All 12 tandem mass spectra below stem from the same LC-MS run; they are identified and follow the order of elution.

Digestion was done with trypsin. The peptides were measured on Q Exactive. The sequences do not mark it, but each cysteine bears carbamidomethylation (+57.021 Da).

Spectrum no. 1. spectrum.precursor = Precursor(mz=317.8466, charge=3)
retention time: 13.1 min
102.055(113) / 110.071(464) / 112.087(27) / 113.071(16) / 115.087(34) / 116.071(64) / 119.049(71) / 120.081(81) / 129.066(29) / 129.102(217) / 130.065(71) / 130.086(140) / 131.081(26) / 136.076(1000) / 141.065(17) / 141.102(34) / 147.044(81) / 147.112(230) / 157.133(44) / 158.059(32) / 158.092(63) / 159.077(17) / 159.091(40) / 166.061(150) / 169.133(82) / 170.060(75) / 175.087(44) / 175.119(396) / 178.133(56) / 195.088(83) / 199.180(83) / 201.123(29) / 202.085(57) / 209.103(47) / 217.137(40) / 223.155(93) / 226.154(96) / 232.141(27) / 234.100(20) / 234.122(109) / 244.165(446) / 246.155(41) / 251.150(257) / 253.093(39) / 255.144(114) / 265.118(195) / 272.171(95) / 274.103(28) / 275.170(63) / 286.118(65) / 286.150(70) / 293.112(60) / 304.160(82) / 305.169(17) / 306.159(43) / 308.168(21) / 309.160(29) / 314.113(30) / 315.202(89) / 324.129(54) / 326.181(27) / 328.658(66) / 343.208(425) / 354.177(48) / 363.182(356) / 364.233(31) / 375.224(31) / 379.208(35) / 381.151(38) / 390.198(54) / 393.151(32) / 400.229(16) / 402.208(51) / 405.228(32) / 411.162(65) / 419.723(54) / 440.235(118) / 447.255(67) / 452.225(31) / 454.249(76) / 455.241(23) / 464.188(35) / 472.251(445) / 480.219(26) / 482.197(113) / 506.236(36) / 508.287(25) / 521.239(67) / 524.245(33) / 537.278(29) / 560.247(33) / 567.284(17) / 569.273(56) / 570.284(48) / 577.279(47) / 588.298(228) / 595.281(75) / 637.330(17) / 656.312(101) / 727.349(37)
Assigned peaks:
ion	m/z
y1 +K	147.112
y2 +P	244.165
y3 +A	315.202
y6 +GSE	588.298
y7(2+) +H	363.182
y8(2+) +L	419.723
b3 +LLH	364.233
b5 +GS	508.287
b6 +E	637.330
y1-H2O	129.102
y1-NH3	130.086
y2-H2O	226.154
y6-H2O	570.284
y7-H2O(2+)	354.177
a2	199.180
int(GSE)	274.103
int(HGSE)	411.162
imm. E	102.055
imm. H	110.071
Putative peptide: LLHGSEAPK
Estimated confidence: very high, 99%
Calculated monoisotopic mass: 950.5185 Da
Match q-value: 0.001

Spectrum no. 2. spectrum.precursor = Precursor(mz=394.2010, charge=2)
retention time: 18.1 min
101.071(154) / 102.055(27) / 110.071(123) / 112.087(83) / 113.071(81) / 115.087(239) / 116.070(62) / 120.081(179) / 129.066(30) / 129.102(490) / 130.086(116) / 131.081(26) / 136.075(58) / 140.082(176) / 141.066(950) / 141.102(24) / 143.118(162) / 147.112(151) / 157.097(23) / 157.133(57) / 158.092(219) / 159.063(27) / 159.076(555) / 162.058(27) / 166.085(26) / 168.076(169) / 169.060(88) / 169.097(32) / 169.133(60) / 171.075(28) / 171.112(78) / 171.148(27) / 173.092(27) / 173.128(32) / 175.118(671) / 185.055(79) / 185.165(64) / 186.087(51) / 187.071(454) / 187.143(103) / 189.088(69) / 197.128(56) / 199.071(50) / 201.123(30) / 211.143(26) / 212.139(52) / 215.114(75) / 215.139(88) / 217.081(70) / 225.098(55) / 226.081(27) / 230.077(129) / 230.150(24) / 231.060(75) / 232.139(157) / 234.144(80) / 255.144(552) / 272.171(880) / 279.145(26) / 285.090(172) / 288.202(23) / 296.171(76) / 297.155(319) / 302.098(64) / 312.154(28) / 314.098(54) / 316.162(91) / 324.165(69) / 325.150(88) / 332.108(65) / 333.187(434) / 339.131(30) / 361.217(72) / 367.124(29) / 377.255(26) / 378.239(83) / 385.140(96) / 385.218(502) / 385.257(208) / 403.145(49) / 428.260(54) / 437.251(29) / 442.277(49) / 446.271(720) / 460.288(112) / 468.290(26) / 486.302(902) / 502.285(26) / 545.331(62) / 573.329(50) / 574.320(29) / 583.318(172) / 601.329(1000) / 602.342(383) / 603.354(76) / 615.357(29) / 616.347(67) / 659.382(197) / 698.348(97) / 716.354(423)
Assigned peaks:
ion	m/z
y1 +R	175.118
y2 +P	272.171
y3 +I	385.257
y4 +T	486.302
y5 +D	601.329
y6 +D	716.354
b2 +AD	187.071
b3 +D	302.098
b4 +T	403.145
y1-NH3	158.092
y2-NH3	255.144
y4-H2O	468.290
y5-H2O	583.318
y6-H2O	698.348
b2-H2O	169.060
a2	159.076
int(TI-CO)	187.143
int(DT-CO)	189.088
int(TI-H2O)	197.128
int(DT-H2O)	199.071
int(IP)	211.143
int(TI)	215.139
int(DT)	217.081
int(DD)	231.060
int(DDT-H2O)	314.098
int(DDT)	332.108
imm. R-NH3	112.087
Putative peptide: ADDTIPR
Estimated confidence: very high, 99%
Calculated monoisotopic mass: 786.3872 Da
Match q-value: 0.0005

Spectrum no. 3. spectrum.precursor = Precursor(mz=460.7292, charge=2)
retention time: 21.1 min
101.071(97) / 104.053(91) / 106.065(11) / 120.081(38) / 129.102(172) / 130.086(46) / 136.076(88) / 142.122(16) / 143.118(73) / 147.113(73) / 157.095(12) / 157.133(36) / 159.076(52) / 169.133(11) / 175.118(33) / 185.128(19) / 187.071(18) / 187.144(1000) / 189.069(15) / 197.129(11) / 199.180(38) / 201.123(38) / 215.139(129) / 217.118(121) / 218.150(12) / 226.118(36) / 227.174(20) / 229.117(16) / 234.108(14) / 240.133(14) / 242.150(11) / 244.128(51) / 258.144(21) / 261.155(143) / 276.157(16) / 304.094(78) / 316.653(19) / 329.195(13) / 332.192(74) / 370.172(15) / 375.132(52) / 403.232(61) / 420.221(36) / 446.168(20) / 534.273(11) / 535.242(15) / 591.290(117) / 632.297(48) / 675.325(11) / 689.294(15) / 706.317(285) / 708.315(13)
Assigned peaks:
ion	m/z
y1 +K	147.113
y2 +N	261.155
y3 +A	332.192
y4 +A	403.232
y5 +M	534.273
y6 +G	591.290
y7 +D	706.317
b2 +TL	215.139
y1-H2O	129.102
y1-NH3	130.086
y2-NH3	244.128
y7-NH3	689.294
b2-H2O	197.129
a2	187.144
int(GM)	189.069
int(LD-CO)	201.123
int(LD)	229.117
int(DGM)	304.094
int(DGMA)	375.132
imm. M	104.053
Putative peptide: TLDGMAANK
Estimated confidence: very high, 99%
Calculated monoisotopic mass: 919.4433 Da
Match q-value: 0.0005

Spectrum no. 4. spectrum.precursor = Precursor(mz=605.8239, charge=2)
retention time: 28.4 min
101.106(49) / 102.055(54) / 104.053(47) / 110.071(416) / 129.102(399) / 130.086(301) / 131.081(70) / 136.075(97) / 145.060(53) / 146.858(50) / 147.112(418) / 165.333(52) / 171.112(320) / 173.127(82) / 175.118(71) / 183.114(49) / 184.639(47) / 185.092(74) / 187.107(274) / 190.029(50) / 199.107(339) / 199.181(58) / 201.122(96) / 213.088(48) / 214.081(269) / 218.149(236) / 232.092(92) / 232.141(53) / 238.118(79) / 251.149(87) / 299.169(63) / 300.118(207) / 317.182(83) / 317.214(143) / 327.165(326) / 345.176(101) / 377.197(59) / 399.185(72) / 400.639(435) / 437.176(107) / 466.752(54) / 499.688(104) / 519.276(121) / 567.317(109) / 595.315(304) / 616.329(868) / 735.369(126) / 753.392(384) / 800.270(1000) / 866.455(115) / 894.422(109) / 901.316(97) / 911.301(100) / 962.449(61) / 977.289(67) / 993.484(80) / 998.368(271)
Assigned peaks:
ion	m/z
y1 +K	147.112
y2 +A	218.149
y3 +V	317.214
y5 +SD	519.276
y6 +P	616.329
y7 +H	753.392
y7(2+)	377.197
b2 +GS	145.060
b3 +S	232.092
b4 +L	345.176
b6 +LH	595.315
b9 +PSD	894.422
b10 +V	993.484
y1-H2O	129.102
y1-NH3	130.086
y2-NH3	201.122
y7-H2O	735.369
b3-H2O	214.081
b4-H2O	327.165
a4	317.182
int(VA)	171.112
int(PS)	185.092
int(LH)	251.149
int(PSD)	300.118
int(PSDV)	399.185
int(HPSD)	437.176
imm. K	101.106
imm. H	110.071
Putative peptide: GSSLLHPSDVAK
Estimated confidence: very high, 99%
Calculated monoisotopic mass: 1209.6354 Da
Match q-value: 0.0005

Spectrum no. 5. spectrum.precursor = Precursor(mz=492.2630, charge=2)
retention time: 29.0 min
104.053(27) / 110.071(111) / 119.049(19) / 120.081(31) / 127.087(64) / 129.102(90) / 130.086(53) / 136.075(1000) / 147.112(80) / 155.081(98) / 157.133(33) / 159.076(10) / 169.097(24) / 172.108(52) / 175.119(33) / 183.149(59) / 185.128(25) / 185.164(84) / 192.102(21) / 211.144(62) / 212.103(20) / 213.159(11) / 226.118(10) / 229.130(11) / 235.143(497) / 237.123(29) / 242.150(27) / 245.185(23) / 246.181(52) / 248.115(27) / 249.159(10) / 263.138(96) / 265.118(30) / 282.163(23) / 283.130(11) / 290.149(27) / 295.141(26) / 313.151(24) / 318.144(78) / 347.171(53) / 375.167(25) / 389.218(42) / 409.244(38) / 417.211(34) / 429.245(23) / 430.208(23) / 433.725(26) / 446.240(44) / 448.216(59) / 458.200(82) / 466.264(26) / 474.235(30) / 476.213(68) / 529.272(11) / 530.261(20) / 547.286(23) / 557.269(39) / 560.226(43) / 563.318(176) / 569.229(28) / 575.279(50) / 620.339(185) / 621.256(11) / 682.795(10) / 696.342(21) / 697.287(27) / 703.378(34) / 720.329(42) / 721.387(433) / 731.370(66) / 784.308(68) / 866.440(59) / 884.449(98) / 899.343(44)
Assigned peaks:
ion	m/z
y1 +K	147.112
y2 +V	246.181
y3 +Y	409.244
y4 +G	466.264
y5 +P	563.318
y5(2+)	282.163
y6 +G	620.339
y7 +T	721.387
y8 +Y	884.449
b2 +VY	263.138
b6	575.279
y1-H2O	129.102
y1-NH3	130.086
y7-H2O	703.378
y8-H2O	866.440
y8-H2O(2+)	433.725
b6-H2O	557.269
b7-H2O	720.329
a2	235.143
a6	547.286
int(GP-CO)	127.087
int(GP)	155.081
int(TG)	159.076
int(GPG)	212.103
int(YT-CO)	237.123
int(YT)	265.118
int(TGPG)	313.151
int(PGY)	318.144
int(GPGY)	375.167
int(PGYV)	417.211
imm. Y	136.075
Putative peptide: VYTGPGYVK
Estimated confidence: very high, 99%
Calculated monoisotopic mass: 982.5124 Da
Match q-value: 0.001

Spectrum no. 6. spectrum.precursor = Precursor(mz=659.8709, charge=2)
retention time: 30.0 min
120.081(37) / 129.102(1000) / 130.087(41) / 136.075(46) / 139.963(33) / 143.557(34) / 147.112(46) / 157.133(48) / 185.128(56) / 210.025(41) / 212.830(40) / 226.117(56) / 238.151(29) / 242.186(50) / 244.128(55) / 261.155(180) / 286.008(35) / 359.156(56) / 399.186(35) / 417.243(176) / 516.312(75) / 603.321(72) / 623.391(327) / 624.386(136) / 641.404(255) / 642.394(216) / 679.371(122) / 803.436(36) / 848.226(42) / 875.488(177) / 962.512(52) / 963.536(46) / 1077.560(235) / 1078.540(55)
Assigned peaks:
ion	m/z
y1 +K	147.112
y2 +N	261.155
y4 +GV	417.243
y5 +V	516.312
y6 +Y	679.371
y8 +PV	875.488
y9 +S	962.512
y10 +D	1077.560
y11(2+) +K	603.321
b2 +LK	242.186
b7	803.436
y1-H2O	129.102
y1-NH3	130.087
y2-NH3	244.128
int(DSPV)	399.186
imm. Y	136.075
Putative peptide: LKDSPVYVGVNK
Estimated confidence: very high, 99%
Calculated monoisotopic mass: 1317.7293 Da
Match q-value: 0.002

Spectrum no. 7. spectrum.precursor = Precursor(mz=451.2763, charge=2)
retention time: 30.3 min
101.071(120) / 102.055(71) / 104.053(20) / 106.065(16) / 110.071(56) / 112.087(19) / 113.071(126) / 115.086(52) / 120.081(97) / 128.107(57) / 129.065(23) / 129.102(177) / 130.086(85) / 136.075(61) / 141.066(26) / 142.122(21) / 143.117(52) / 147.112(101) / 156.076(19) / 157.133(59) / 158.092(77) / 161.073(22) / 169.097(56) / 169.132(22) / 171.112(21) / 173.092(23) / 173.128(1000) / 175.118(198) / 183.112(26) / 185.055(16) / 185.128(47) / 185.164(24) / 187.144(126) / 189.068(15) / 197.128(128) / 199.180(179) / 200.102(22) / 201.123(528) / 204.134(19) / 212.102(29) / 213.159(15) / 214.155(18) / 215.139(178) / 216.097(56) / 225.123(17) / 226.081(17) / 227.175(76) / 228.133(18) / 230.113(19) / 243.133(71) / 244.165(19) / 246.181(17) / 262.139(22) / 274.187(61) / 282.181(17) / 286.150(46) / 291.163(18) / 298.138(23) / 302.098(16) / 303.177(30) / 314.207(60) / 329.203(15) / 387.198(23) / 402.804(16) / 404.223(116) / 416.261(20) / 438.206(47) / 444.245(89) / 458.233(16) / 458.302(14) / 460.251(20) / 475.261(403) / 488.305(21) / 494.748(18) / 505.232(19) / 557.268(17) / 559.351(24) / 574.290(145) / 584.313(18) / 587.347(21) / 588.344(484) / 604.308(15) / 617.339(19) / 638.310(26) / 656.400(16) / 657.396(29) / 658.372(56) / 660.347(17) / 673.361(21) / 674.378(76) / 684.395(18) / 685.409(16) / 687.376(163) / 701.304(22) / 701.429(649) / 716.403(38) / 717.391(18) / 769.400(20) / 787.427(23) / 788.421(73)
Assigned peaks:
ion	m/z
y1 +R	175.118
y3 +GA	303.177
y4 +T	404.223
y5 +A	475.261
y6 +L	588.344
y7 +I	701.429
b2 +TV	201.123
b3 +I	314.207
b7	656.400
y1-NH3	158.092
y3-NH3	286.150
y4-NH3	387.198
y5-NH3	458.233
b2-H2O	183.112
a2	173.128
int(GA-CO)	101.071
int(GA)	129.065
int(LA-CO)	157.133
int(AT)	173.092
int(LA)	185.128
int(VI-CO)	185.164
int(IL-CO)	199.180
int(ATG-H2O)	212.102
int(VI)	213.159
int(IL)	227.175
int(ATG)	230.113
imm. R-NH3	112.087
Putative peptide: TVILATGAR
Estimated confidence: very high, 99%
Calculated monoisotopic mass: 900.5393 Da
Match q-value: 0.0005

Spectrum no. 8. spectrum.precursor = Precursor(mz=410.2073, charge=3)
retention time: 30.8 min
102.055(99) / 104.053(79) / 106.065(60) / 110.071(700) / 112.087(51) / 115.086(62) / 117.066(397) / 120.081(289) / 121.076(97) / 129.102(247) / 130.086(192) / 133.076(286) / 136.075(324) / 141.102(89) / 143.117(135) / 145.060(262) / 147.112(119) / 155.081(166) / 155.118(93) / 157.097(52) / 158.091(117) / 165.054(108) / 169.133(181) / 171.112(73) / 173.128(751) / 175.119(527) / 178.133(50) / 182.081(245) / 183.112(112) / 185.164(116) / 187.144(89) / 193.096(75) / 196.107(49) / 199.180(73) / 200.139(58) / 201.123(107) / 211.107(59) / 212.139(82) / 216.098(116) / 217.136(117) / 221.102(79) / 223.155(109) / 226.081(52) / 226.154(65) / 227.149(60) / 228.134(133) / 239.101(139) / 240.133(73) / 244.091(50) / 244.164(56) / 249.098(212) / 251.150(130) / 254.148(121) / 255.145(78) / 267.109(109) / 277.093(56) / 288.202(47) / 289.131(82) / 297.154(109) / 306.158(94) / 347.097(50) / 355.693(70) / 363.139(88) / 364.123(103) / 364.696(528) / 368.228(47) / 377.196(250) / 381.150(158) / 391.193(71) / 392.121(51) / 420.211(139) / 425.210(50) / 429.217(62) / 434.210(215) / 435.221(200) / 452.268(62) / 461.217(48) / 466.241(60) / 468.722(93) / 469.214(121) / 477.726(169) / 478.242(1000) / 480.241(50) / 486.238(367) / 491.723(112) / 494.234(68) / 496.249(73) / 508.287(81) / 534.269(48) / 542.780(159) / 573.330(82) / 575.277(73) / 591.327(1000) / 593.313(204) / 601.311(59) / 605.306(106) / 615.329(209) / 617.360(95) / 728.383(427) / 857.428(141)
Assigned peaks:
ion	m/z
y1 +R	175.119
y2 +M	306.158
y3 +A	377.196
y4 +T	478.242
y5 +L	591.327
y6 +H	728.383
y6(2+)	364.696
y7 +E	857.428
y7(2+)	429.217
y8(2+) +N	486.238
y9(2+) +L	542.780
b2 +GS	145.060
y1-NH3	158.091
y2-NH3	289.131
y4-NH3	461.217
y6-H2O(2+)	355.693
y7-H2O(2+)	420.211
y8-NH3(2+)	477.726
y9-NH3(2+)	534.269
b3-H2O	240.133
a2	117.066
int(SL-CO)	173.128
int(SL-H2O)	183.112
int(LN-CO)	200.139
int(SL)	201.123
int(NE-CO)	216.098
int(HL-CO)	223.155
int(NE-H2O)	226.081
int(LN)	228.134
int(NE)	244.091
int(EH-H2O)	249.098
int(HL)	251.150
int(EH)	267.109
int(NEH-H2O)	363.139
int(NEH)	381.150
int(LNEH)	494.234
imm. E	102.055
imm. M	104.053
imm. H	110.071
imm. R-NH3	112.087
Putative peptide: GSLNEHLTAMR
Estimated confidence: very high, 99%
Calculated monoisotopic mass: 1227.6030 Da
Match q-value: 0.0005

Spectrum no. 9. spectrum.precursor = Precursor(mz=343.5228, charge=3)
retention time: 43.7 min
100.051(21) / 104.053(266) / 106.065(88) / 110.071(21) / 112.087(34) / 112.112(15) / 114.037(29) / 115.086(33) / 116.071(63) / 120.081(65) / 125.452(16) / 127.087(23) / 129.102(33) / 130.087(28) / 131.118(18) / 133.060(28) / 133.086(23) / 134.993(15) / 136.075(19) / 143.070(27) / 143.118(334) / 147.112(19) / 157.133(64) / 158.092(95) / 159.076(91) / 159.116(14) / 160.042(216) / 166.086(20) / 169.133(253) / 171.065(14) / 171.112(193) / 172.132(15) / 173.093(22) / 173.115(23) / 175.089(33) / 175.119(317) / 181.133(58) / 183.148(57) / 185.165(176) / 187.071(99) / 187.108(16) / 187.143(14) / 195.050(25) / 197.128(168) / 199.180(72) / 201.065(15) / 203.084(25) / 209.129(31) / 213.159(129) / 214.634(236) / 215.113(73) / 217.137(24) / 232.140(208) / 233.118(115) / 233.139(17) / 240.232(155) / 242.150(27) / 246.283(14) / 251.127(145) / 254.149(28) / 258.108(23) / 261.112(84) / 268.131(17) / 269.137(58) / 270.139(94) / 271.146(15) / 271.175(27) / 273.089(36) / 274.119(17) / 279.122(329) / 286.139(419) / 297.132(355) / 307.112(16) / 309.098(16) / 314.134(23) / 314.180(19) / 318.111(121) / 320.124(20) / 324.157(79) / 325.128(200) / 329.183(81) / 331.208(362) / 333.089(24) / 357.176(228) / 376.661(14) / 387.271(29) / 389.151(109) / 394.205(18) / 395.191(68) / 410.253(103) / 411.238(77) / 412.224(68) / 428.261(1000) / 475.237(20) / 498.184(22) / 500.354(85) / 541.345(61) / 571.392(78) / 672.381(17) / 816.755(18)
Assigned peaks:
ion	m/z
y1 +R	175.119
y2 +G	232.140
y3 +V	331.208
y4 +P	428.261
y4(2+)	214.634
y5 +I	541.345
y5(2+)	271.175
y6 +M	672.381
b2 +AV	171.112
b3 +D	286.139
b4 +A	357.176
y1-NH3	158.092
y2-NH3	215.113
y3-NH3	314.180
y4-H2O	410.253
y4-NH3	411.238
b3-H2O	268.131
a2	143.118
a4	329.183
int(DA-CO)	159.076
int(PV-CO)	169.133
int(AM-CO)	175.089
int(DA)	187.071
int(PV)	197.128
int(AM)	203.084
int(PVG)	254.149
int(DAM)	318.111
imm. M	104.053
imm. R-NH3	112.087
Putative peptide: AVDAMIPVGR
Estimated confidence: very high, 99%
Calculated monoisotopic mass: 1027.5485 Da
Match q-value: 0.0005

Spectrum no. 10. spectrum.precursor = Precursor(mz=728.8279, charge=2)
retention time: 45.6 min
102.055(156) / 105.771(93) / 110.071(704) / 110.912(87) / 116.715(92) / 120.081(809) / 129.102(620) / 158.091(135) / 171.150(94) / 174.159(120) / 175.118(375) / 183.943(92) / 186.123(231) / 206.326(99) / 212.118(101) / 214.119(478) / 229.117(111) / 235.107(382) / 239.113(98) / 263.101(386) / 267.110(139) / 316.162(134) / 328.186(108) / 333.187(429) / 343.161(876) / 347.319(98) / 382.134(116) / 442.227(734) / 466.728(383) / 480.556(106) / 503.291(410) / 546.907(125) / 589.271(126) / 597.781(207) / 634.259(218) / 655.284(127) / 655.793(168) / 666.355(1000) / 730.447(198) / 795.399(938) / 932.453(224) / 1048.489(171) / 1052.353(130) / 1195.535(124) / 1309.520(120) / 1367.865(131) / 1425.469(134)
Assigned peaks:
ion	m/z
y1 +R	175.118
y3 +TG	333.187
y5 +AV	503.291
y6 +Y	666.355
y7 +E	795.399
y8 +H	932.453
y8(2+)	466.728
y10(2+) +FD	597.781
y11(2+) +D	655.284
b2 +FD	263.101
y1-NH3	158.091
y3-NH3	316.162
y10-NH3(2+)	589.271
a2	235.107
int(HE-CO)	239.113
int(HE)	267.110
int(DHE)	382.134
imm. E	102.055
imm. H	110.071
imm. F	120.081
Putative peptide: FDFDHEYAVTGR
Estimated confidence: very high, 99%
Calculated monoisotopic mass: 1455.6419 Da
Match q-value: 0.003

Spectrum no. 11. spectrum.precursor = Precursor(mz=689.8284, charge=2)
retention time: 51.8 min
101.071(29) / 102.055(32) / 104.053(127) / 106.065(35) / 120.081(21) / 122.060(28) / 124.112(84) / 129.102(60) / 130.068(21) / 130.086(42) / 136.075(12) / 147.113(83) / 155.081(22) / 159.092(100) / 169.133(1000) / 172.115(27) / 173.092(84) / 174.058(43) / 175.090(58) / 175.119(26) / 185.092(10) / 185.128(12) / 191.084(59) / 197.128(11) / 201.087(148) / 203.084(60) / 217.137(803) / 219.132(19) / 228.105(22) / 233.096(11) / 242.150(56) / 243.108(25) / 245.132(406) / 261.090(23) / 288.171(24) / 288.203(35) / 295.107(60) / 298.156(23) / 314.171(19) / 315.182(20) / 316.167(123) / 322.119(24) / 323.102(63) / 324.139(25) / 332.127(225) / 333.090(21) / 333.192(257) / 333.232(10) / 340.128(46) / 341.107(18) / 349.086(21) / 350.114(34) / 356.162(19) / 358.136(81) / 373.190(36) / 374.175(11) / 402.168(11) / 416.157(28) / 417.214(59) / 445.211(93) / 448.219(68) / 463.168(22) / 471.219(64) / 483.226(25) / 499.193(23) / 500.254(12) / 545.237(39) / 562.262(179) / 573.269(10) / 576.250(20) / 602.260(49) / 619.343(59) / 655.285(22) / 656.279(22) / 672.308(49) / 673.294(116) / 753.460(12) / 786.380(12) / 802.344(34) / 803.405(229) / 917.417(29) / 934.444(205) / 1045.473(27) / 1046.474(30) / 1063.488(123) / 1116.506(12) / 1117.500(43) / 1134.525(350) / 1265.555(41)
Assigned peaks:
ion	m/z
y1 +K	147.113
y2 +W	333.192
y3 +D	448.219
y4 +N	562.262
y6 +LQ	803.405
y7 +M	934.444
y8 +E	1063.488
y9 +A	1134.525
y10 +M	1265.555
b2 +LM	245.132
b3 +A	316.167
b4 +E	445.211
b5 +M	576.250
b9	1046.474
y1-H2O	129.102
y1-NH3	130.086
y2-H2O	315.182
y4-NH3	545.237
y5-H2O	672.308
y5-NH3	673.294
y6-NH3	786.380
y7-NH3	917.417
y8-H2O	1045.473
y9-H2O	1116.506
y9-NH3	1117.500
b3-H2O	298.156
a2	217.137
a3	288.171
a4	417.214
int(AE-CO)	173.092
int(MA-CO)	175.090
int(AE)	201.087
int(MA)	203.084
int(EM-CO)	233.096
int(LQ)	242.150
int(QN)	243.108
int(EM)	261.090
int(MAE)	332.127
int(EML-H2O)	356.162
int(QND)	358.136
int(MLQ)	373.190
int(EML)	374.175
int(NDW)	416.157
int(MAEM)	463.168
int(LQND)	471.219
imm. Q	101.071
imm. E	102.055
imm. M	104.053
imm. W	159.092
Putative peptide: LMAEMLQNDWK
Estimated confidence: very high, 99%
Calculated monoisotopic mass: 1377.6421 Da
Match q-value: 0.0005

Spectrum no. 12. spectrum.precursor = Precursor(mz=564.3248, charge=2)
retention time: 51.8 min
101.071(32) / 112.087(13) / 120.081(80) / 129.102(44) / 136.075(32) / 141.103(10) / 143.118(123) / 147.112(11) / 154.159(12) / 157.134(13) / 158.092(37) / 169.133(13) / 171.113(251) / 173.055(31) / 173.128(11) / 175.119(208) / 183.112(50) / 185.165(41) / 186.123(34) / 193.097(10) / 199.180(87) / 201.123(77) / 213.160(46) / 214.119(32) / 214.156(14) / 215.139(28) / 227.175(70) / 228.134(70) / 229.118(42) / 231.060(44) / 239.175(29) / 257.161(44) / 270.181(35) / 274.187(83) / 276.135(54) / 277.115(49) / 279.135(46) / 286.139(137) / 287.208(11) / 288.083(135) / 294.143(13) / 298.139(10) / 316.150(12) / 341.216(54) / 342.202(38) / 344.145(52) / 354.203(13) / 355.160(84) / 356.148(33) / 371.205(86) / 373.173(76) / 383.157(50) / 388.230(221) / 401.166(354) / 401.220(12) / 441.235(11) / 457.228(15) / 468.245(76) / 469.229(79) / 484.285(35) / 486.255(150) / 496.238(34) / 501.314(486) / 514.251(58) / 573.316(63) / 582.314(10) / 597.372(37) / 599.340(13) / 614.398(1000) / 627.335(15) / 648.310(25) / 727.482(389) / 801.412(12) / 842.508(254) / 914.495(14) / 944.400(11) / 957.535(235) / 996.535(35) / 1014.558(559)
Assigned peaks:
ion	m/z
y1 +R	175.119
y2 +V	274.187
y3 +N	388.230
y4 +L	501.314
y5 +L	614.398
y6 +I	727.482
y7 +D	842.508
y8 +D	957.535
y9 +G	1014.558
b2 +LG	171.113
b3 +D	286.139
b4 +D	401.166
b5 +I	514.251
b6 +L	627.335
y1-NH3	158.092
y2-NH3	257.161
y3-NH3	371.205
y4-NH3	484.285
y5-NH3	597.372
b4-H2O	383.157
b5-H2O	496.238
a2	143.118
a4	373.173
a5	486.255
a6	599.340
int(GD)	173.055
int(NV-CO)	186.123
int(IL-CO)	199.180
int(DI-CO)	201.123
int(NV)	214.119
int(IL)	227.175
int(LN)	228.134
int(DI)	229.118
int(DD)	231.060
int(GDD)	288.083
int(LLN)	341.216
int(DIL)	342.202
int(DDI)	344.145
int(DDIL)	457.228
imm. R-NH3	112.087
Putative peptide: LGDDILLNVR
Estimated confidence: very high, 99%
Calculated monoisotopic mass: 1126.6346 Da
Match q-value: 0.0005